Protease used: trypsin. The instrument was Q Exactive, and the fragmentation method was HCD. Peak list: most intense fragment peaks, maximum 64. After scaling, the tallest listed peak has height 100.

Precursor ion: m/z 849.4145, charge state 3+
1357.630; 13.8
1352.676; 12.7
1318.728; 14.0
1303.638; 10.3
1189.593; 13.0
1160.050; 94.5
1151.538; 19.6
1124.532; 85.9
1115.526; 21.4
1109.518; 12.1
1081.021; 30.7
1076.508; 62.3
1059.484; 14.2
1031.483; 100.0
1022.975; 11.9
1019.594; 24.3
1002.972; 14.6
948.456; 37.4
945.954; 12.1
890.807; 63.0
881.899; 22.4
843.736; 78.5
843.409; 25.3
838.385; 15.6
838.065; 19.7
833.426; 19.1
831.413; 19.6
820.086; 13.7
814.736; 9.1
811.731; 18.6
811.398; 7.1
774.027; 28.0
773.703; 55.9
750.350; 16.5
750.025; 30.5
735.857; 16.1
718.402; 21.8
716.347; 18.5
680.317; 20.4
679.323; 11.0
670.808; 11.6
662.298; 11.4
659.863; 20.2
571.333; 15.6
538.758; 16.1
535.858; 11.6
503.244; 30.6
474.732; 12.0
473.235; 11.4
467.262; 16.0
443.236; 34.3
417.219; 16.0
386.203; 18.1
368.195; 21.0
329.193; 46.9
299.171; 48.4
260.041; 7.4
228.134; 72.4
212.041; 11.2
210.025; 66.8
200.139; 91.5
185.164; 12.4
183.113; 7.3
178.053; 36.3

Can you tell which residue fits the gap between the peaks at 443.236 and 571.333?
The separation is 128.097, consistent with lysine (K) at residue mass 128.095.

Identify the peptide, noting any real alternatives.
* NLASVGNKSEDQNIQDDFKNPGR [99%]

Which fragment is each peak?
200.14 [a2], 228.13 [b2], 299.17 [b3], 329.19 [y3], 368.20 [b4-H2O], 386.20 [b4], 417.22 [y7^2], 443.24 [y4], 467.26 [b5-H2O], 474.73 [y8^2], 538.76 [y9^2], 571.33 [y5], 670.81 [b13-NH3^2], 679.32 [b13^2], 716.35 [y12^2], 718.40 [y6], 735.86 [b14^2], 750.03 [y20^3], 773.70 [y21^3], 811.40 [y22^3], 811.73 [y22^3+i], 833.43 [y7], 838.39 [y14^2], 843.41 [prec-H2O^3], 843.74 [prec-NH3^3], 881.90 [y15^2], 945.95 [y16^2], 948.46 [y8], 1002.97 [y17^2], 1022.98 [y18-NH3^2], 1031.48 [y18^2], 1059.48 [y9-NH3], 1076.51 [y9], 1081.02 [y19^2], 1109.52 [b20^2], 1115.53 [b11], 1124.53 [y20^2], 1151.54 [y21-NH3^2], 1160.05 [y21^2], 1189.59 [y10], 1303.64 [y11], 1357.63 [b13]